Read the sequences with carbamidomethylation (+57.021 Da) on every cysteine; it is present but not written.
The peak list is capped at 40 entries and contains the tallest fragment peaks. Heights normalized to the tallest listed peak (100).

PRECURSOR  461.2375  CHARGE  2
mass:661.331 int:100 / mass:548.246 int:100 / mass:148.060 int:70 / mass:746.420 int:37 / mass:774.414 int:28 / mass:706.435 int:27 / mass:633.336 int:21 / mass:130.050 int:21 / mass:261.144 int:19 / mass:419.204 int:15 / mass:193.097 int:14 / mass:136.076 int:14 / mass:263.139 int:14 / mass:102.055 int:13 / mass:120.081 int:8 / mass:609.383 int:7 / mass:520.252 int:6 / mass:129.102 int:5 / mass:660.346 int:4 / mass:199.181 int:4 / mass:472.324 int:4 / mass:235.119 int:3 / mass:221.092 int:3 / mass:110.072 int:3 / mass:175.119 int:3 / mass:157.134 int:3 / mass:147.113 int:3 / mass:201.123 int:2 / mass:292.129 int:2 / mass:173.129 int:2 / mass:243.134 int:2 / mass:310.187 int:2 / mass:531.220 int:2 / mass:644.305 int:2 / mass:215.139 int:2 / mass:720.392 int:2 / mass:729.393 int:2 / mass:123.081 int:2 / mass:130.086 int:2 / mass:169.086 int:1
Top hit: RFDEILE, probable, 95%
PTMs: none
Calculated monoisotopic mass: 920.4603 Da
Error: +0.1 ppm
Cleavages seen: 4 of 6
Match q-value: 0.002
Neutral mass: 920.460 Da
Peptide ends: one end was not made by the enzyme
Marked peaks: 148.06: y1 +E | 261.14: y2 +L | 419.20: b3 +RFD | 548.25: b4 +E | 661.33: b5 +I | 774.41: b6 +L | 130.05: y1-H2O | 243.13: y2-H2O | 531.22: b4-NH3 | 644.31: b5-NH3 | 520.25: a4 | 633.34: a5 | 746.42: a6 | 102.06: immonium E | 120.08: immonium F

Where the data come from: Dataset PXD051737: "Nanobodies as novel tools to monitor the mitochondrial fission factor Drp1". Material from Homo sapiens was analysed. The sample: strain: U2OS; material: cell lysate pull-down (bound fraction); extract: nanotrap immunoprecipitation. For digestion, trypsin was used. The mass spectrometer was Q Exactive HF. Fragment m/z values are singly charged equivalents where a charge could be assigned, and as recorded otherwise.